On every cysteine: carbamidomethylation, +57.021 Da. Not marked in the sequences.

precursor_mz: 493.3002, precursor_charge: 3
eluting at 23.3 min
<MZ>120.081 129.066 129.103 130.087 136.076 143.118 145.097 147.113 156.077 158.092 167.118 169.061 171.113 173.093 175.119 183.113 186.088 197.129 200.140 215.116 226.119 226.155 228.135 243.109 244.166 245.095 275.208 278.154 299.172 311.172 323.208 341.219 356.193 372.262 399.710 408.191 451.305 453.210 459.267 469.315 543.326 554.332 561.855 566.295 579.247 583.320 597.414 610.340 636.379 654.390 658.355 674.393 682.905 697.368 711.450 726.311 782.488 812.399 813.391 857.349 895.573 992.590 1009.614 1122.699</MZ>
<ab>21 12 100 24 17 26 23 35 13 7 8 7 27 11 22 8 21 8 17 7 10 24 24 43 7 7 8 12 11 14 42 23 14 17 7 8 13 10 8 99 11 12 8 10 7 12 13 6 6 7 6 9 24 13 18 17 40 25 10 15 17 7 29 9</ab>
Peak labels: 147.113 is y1, 275.208 is y2, 372.262 is y3, 469.315 is y4, 597.414 is y5, 711.450 is y6, 782.488 is y7, 895.573 is y8, 1009.614 is y9, 1122.699 is y10, 561.855 is y10²⁺, 654.390 is y12²⁺, 682.905 is y13²⁺, 171.113 is b2, 228.135 is b3, 356.193 is b4, 583.320 is b6, 129.103 is y1-H2O, 130.087 is y1-NH3, 451.305 is y4-H2O, 992.590 is y9-NH3, 674.393 is y13-NH3²⁺, 566.295 is b6-NH3, 143.118 is a2, 200.140 is a3, 158.092 is int GQ-CO, 186.088 is int GQ, 226.155 is int KP, 243.109 is int GGQ, 299.172 is int GQL, 323.208 is int KPP, 341.219 is int LNL
Suggested sequence: IGGQLNLANKPPKK
P(correct): 99%
Modified residues: none | Formula: C66H116N20O18 | Theoretical neutral mass: 1476.8776 Da | Intensity explained: 68% | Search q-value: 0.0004 | Neutral mass: 1476.879 Da

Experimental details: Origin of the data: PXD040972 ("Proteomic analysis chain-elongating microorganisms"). Sample details: organism: Clostridium kluyveri-dominated enrichment culture; material: cell pellet; medium: mineral medium. Digestion was done with trypsin. Fragmentation: HCD; instrument: Q Exactive.